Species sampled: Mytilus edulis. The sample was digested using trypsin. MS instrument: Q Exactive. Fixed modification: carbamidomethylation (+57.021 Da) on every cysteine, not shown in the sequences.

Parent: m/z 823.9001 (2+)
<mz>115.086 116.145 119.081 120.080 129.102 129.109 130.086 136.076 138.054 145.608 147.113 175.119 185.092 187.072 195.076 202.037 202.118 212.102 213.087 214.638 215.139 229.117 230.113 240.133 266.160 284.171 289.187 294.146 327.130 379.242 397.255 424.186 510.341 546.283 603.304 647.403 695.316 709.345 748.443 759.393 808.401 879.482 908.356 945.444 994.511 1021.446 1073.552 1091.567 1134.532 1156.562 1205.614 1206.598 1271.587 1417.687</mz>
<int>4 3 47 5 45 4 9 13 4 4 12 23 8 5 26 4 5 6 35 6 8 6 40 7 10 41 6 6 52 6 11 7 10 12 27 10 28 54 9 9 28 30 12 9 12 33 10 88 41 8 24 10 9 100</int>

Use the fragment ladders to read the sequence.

From precursor m/z 823.9001 and charge 2+, the neutral mass comes to 1645.786 Da.

y ladder (C-terminus first), start = water + proton (19.018):
y1 147.113: +128.095 = K
y2 284.171: +137.058 = H
y3 397.255: +113.084 = L/I
y4 510.341: +113.086 = L/I
y5 647.403: +137.062 = H
y6 748.443: +101.040 = T
y7 879.482: +131.039 = M
y8 994.511: +115.029 = D
y9 1091.567: +97.056 = P
y10 1205.614: +114.047 = N
y12 1417.687: +212.073 = possibly D + P
Between the last y ion and the whole peptide (MH+): 229.11 = possibly Q + T

Putting the steps together: [229.11][212.073]NPDMTHLLHK. This is not a full sequence. Each L may be isoleucine.

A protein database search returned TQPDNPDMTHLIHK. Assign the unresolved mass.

TQ accounts for the 229.11 gap (calc. 229.106).
PD accounts for the 212.073 gap (calc. 212.080).
The peptide's calculated mass is 1645.788 Da.

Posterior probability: 99%
Peak assignments: y1-H2O+ (129.102), y1-NH3+ (130.086), y1+ (147.113), a2+ (202.118), b2-H2O+ (212.102), b2-NH3+ (213.087), b2+ (230.113), y2-H2O+ (266.160), y2+ (284.171), internal PDN (327.130), y3-H2O+ (379.242), y3+ (397.255), b4-H2O+ (424.186), y4+ (510.341), y9++ (546.283), y10++ (603.304), y5+ (647.403), internal PDMTHL (695.316), y12++ (709.345), y6+ (748.443), y7+ (879.482), y8+ (994.511), y9-H2O+ (1073.552), y9+ (1091.567), y10+ (1205.614), y12+ (1417.687)